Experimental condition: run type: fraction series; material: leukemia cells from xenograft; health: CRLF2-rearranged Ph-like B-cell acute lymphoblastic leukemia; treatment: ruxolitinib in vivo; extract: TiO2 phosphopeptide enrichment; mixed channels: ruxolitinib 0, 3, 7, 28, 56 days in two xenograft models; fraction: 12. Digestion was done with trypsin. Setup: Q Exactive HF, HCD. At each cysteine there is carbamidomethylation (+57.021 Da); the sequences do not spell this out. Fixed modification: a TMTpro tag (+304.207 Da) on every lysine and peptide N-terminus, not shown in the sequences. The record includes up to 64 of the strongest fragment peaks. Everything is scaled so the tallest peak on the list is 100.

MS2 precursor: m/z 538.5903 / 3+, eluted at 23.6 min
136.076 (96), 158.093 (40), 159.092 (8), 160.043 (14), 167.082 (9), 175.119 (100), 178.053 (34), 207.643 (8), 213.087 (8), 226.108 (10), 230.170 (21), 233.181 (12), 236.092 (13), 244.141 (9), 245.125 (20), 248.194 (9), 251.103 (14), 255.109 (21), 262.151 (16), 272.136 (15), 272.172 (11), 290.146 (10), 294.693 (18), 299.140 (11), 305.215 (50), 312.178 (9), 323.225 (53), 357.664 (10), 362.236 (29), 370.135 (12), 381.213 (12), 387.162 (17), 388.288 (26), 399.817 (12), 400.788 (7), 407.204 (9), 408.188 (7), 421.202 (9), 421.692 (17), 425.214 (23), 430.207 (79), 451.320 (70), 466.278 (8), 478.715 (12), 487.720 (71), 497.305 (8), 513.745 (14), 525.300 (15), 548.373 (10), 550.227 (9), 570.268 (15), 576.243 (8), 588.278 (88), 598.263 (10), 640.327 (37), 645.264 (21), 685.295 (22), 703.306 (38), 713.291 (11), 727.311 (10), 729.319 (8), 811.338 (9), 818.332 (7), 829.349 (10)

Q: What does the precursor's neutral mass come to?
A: 1612.749 Da. Working: subtract the proton mass 1.00728 from the m/z, then multiply by 3.

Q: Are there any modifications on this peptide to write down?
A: No modification to report.

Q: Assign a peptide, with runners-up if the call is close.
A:
- GYDDRDYYSR (prob. 99%)

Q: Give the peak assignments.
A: 175.12 -> y1, 262.15 -> y2, 425.21 -> y3, 588.28 -> y4, 703.31 -> y5, 430.21 -> y6^2, 487.72 -> y7^2, 362.24 -> b1, 525.30 -> b2, 640.33 -> b3, 513.75 -> b6^2, 158.09 -> y1-17, 244.14 -> y2-18, 245.13 -> y2-17, 407.20 -> y3-18, 408.19 -> y3-17, 570.27 -> y4-18, 685.30 -> y5-18, 421.20 -> y6-18^2, 421.69 -> y6-17^2, 478.72 -> y7-18^2, 497.31 -> a2, 251.10 -> internal YS, 272.14 -> internal DR, 387.16 -> internal DDR, 550.23 -> internal YDDR, 598.26 -> internal RDYY, 136.08 -> Y immonium, 305.22 -> cleaved tag

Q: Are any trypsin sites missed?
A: The enzyme failed to cut after R5, giving a count of 1.

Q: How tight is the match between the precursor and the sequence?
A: Calculated m/z 538.5887 implies an error of +3.0 ppm.

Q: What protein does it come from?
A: Transformer-2 protein homolog beta (Tra2b, P62996), residues 229 to 238.